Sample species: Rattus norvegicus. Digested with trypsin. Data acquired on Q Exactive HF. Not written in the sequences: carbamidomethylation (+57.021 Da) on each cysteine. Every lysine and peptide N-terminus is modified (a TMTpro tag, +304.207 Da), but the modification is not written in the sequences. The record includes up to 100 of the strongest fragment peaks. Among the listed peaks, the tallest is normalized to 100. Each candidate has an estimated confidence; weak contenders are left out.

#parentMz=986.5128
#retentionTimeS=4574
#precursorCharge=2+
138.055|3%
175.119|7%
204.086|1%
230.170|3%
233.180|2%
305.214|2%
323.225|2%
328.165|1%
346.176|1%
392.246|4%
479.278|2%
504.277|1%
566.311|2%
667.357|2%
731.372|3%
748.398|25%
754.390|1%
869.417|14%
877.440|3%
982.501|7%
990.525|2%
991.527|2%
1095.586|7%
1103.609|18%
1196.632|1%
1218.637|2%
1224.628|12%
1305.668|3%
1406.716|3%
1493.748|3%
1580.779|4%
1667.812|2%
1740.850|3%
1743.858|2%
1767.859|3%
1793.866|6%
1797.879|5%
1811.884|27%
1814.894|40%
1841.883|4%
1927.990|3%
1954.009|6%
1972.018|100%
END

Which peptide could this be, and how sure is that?
SSSTSDILEPFTVER
Match probability: 0.99

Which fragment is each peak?
* 175.119 = y1
* 305.214 = tag ion
* 328.165 = internal PFT-H2O
* 346.176 = internal PFT
* 392.246 = b1
* 479.278 = b2
* 504.277 = y4
* 566.311 = b3
* 667.357 = b4
* 731.372 = y6-NH3
* 748.398 = y6
* 754.390 = b5
* 869.417 = b6
* 877.440 = y7
* 982.501 = b7
* 990.525 = y8
* 991.527 = y8 13C
* 1095.586 = b8
* 1103.609 = y9
* 1196.632 = a9
* 1218.637 = y10
* 1224.628 = b9
* 1305.668 = y11
* 1406.716 = y12
* 1493.748 = y13
* 1580.779 = y14
* 1972.018 = p

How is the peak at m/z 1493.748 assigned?
You are looking at y13 at m/z 1493.748, which corresponds to the last 13 residues (STSDILEPFTVER), charge 1+.

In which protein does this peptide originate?
Ral GTPase-activating protein subunit alpha-1 (Ralgapa1, O55007), residues 794 to 808; number of other genes with the same peptide: 1.

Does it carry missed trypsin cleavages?
No missed sites.